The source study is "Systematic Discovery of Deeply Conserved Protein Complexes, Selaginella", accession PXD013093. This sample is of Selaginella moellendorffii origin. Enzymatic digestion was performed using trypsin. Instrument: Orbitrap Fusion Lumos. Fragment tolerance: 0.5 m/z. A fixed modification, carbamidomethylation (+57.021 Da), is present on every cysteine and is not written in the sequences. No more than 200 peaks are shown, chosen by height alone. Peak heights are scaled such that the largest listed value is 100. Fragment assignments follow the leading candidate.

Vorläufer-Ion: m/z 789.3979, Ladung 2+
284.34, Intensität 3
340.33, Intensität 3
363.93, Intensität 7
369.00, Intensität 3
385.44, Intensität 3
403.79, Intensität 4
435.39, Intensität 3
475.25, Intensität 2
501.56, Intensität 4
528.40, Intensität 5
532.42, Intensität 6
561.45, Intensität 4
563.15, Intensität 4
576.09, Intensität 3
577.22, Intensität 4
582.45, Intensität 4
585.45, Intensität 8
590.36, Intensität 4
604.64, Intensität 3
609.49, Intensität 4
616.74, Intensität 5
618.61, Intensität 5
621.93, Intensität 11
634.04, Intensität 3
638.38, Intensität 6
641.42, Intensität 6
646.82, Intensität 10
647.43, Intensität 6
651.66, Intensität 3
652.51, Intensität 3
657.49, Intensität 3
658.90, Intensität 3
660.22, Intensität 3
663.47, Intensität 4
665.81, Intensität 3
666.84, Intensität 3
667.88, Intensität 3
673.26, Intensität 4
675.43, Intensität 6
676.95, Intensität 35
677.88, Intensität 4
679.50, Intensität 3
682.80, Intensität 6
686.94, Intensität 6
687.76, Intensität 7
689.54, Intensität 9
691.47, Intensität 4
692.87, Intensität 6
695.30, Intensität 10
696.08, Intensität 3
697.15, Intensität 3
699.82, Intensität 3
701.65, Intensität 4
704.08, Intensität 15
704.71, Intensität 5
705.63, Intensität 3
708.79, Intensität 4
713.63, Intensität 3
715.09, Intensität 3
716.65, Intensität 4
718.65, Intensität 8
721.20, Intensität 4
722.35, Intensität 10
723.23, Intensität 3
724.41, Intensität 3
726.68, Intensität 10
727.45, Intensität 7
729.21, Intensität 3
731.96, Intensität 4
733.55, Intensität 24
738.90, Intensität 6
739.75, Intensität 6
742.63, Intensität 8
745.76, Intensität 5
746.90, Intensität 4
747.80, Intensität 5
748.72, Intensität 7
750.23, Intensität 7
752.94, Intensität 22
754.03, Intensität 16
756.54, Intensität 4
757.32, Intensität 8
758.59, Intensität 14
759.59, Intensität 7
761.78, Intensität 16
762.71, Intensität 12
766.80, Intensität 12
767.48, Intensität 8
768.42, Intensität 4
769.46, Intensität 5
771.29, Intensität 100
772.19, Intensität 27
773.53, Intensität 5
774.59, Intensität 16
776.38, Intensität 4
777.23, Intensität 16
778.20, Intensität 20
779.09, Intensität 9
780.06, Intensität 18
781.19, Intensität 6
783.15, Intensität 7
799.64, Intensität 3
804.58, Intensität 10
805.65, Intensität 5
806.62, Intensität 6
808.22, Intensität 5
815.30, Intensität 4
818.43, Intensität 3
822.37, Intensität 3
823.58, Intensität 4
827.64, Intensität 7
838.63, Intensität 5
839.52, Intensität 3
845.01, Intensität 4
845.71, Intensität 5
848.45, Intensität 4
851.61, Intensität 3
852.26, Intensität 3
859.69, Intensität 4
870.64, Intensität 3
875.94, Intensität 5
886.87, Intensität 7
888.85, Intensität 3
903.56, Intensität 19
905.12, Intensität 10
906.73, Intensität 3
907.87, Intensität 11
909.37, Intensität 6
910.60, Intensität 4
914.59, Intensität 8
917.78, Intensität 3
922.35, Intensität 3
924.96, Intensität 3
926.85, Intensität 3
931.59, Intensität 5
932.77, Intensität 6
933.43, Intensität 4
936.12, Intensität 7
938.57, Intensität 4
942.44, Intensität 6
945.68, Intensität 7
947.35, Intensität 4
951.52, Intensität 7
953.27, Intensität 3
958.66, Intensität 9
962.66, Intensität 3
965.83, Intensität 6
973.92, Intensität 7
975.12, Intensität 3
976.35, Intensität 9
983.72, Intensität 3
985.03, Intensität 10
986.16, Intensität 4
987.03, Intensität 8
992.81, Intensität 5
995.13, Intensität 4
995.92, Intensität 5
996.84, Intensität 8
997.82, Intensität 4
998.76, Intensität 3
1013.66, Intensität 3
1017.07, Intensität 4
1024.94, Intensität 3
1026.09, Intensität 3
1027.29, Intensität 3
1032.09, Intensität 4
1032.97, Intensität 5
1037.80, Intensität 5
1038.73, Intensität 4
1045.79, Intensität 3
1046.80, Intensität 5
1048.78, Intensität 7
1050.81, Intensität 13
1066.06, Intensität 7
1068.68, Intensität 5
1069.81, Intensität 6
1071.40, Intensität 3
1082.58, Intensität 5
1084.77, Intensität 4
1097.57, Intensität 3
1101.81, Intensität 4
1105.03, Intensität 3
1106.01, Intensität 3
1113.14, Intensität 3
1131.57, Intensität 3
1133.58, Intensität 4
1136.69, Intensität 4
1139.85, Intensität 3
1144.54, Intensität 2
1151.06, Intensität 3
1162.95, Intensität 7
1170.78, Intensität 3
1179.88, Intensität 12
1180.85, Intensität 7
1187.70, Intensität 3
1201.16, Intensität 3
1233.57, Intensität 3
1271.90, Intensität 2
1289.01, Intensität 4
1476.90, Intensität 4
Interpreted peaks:
* 532.42 = y4
* 733.55 = y6 +SN
* 804.58 = y7 +A
* 903.56 = y8 +V
* 1050.81 = y9 +M(+15.99)
* 1179.88 = y10 +E
* 528.40 = b5
* 675.43 = b6 +M(+15.99)
* 774.59 = b7 +V
* 845.71 = b8 +A
* 657.49 = b6-18
* 756.54 = b7-18
* 827.64 = b8-18
* 914.59 = b9-18
* 805.65 = y7 isotope
* 1180.85 = y10 isotope
First choice: ATLLEM(+15.99)VASNELDR [0.99]
Formula: C65H112N18O25S
Monoisotopic mass: 1576.7767 Da
Precursor error: +2.9 ppm
Explained intensity: 12%
Bonds covered: 6 of 13
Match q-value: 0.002
Precursor neutral mass: 1576.781 Da
Stretches of unproven order: A1-L4, S9-N10, E11-R14